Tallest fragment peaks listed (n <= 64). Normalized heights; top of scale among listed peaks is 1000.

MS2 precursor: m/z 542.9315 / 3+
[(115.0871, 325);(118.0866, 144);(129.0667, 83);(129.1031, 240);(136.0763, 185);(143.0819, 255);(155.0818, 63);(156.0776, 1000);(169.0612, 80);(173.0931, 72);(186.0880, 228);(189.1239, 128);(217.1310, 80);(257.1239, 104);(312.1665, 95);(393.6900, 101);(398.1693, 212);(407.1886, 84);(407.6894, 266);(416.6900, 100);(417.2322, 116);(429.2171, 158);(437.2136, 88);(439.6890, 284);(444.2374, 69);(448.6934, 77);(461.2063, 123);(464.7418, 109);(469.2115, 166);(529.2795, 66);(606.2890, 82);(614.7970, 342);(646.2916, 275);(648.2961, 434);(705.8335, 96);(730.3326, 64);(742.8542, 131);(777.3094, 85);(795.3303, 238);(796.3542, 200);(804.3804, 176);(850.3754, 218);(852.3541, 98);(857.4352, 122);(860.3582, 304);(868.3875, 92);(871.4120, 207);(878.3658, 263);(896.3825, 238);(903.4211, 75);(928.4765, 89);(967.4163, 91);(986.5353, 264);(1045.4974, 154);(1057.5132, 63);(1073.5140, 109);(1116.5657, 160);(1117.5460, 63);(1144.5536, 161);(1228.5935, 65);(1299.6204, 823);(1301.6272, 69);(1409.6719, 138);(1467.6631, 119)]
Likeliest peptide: AAGQAGNEAGRFGQGVH
Probability correct: 0.99
Elemental formula: C67H103N25O23
Theoretical neutral mass: 1625.7659 Da
Precursor error: +4.2 ppm
Matched intensity: 37%
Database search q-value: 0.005
Precursor neutral mass: 1625.773 Da
Fragment ions:
[(115.0871, 325) = a2;(118.0866, 144) = unknown;(129.0667, 83) = unknown;(129.1031, 240) = unknown;(136.0763, 185) = unknown;(143.0819, 255) = b2;(155.0818, 63) = unknown;(156.0776, 1000) = y1;(169.0612, 80) = unknown;(173.0931, 72) = unknown;(186.0880, 228) = unknown;(189.1239, 128) = unknown;(217.1310, 80) = unknown;(257.1239, 104) = int AGQ;(312.1665, 95) = y3;(393.6900, 101) = unknown;(398.1693, 212) = unknown;(407.1886, 84) = unknown;(407.6894, 266) = unknown;(416.6900, 100) = unknown;(417.2322, 116) = unknown;(429.2171, 158) = y8(2+);(437.2136, 88) = unknown;(439.6890, 284) = unknown;(444.2374, 69) = unknown;(448.6934, 77) = unknown;(461.2063, 123) = unknown;(464.7418, 109) = y9(2+);(469.2115, 166) = unknown;(529.2795, 66) = unknown;(606.2890, 82) = y12-17(2+);(614.7970, 342) = y12(2+);(646.2916, 275) = unknown;(648.2961, 434) = unknown;(705.8335, 96) = y14-17(2+);(730.3326, 64) = unknown;(742.8542, 131) = y15(2+);(777.3094, 85) = unknown;(795.3303, 238) = unknown;(796.3542, 200) = unknown;(804.3804, 176) = unknown;(850.3754, 218) = unknown;(852.3541, 98) = unknown;(857.4352, 122) = y8;(860.3582, 304) = unknown;(868.3875, 92) = unknown;(871.4120, 207) = unknown;(878.3658, 263) = unknown;(896.3825, 238) = unknown;(903.4211, 75) = unknown;(928.4765, 89) = y9;(967.4163, 91) = unknown;(986.5353, 264) = unknown;(1045.4974, 154) = unknown;(1057.5132, 63) = y10;(1073.5140, 109) = unknown;(1116.5657, 160) = unknown;(1117.5460, 63) = unknown;(1144.5536, 161) = unknown;(1228.5935, 65) = y12;(1299.6204, 823) = y13;(1301.6272, 69) = unknown;(1409.6719, 138) = y14-18;(1467.6631, 119) = y15-17]

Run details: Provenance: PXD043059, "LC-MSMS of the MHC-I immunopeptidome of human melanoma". The analysed material came from Homo sapiens. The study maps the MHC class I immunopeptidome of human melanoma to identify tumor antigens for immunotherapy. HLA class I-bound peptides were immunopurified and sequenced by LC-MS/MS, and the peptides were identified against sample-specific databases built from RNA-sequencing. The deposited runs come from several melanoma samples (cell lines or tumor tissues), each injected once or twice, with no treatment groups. The spectra come from peptides that were not subjected to protease digestion. Spectra were acquired on orbitrap.